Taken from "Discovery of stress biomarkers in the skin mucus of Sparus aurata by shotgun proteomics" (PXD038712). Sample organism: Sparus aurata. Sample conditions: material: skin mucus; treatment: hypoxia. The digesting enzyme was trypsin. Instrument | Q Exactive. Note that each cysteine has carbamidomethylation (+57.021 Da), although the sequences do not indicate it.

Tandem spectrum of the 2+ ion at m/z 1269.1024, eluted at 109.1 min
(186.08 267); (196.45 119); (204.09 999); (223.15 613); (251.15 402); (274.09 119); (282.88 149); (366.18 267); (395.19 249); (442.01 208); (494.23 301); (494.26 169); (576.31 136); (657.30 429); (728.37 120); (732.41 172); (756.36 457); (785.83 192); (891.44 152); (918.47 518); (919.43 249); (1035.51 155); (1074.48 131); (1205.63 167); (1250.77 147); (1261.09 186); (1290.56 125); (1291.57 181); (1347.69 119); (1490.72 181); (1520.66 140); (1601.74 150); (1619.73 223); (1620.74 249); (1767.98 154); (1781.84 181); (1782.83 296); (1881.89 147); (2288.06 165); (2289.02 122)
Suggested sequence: HIDGAYVYQNETEVGEGVNAMIK (0.99)
Mass error: -0.1 ppm
Explained intensity: 57%
Cleavages seen: 12 of 22
Organism: Sparus aurata
Observed mass: 2536.190 Da
Residues the ladder does not order: H1-I2, G4-A5, N10-E11, T12-E13, G15-E16, G17-V18, N19-K23
Matched peaks:
mz,ion
223.15,a2
918.47,y9
756.36,b7
657.30,b6
251.15,b2
494.23,b5
1782.83,y16 isotope
366.18,b3
919.43,b8
1620.74,b14 isotope
1619.73,b14
1291.57,b11 isotope
1781.84,y16
1490.72,y14
732.41,y7
891.44,a8
1520.66,b13
576.31,y5
1290.56,b11
728.37,a7